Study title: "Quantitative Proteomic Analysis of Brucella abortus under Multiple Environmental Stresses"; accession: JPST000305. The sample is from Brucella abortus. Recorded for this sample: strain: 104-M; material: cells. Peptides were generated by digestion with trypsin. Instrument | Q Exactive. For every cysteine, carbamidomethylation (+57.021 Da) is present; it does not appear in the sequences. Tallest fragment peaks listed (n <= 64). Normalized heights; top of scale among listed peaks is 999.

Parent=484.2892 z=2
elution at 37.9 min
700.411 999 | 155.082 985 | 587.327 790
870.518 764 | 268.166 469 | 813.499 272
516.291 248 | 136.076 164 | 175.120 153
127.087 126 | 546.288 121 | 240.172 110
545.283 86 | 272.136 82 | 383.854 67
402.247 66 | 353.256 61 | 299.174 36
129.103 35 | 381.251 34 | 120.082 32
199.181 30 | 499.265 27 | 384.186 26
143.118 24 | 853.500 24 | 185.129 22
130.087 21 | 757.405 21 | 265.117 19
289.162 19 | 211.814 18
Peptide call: PGIIANINR
Match confidence: 99%
PTMs: none; Theoretical neutral mass: 966.5611 Da; Mass error: +2.9 ppm; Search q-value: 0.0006; Order taken from the database: none
Ion assignments:
700.411 999 "y6" | 155.082 985 "b2" | 587.327 790 "y5"
870.518 764 "y8" | 268.166 469 "b3" | 813.499 272 "y7"
516.291 248 "y4" | 136.076 164 "unknown" | 175.120 153 "y1"
127.087 126 "a2" | 546.288 121 "unknown" | 240.172 110 "a3"
545.283 86 "unknown" | 272.136 82 "y2-NH3" | 383.854 67 "unknown"
402.247 66 "y3" | 353.256 61 "a4" | 299.174 36 "int(IAN)"
129.103 35 "unknown" | 381.251 34 "b4" | 120.082 32 "unknown"
199.181 30 "unknown" | 499.265 27 "y4-NH3" | 384.186 26 "unknown"
143.118 24 "unknown" | 853.500 24 "unknown" | 185.129 22 "int(IA)"
130.087 21 "unknown" | 757.405 21 "unknown" | 265.117 19 "unknown"
289.162 19 "y2" | 211.814 18 "unknown"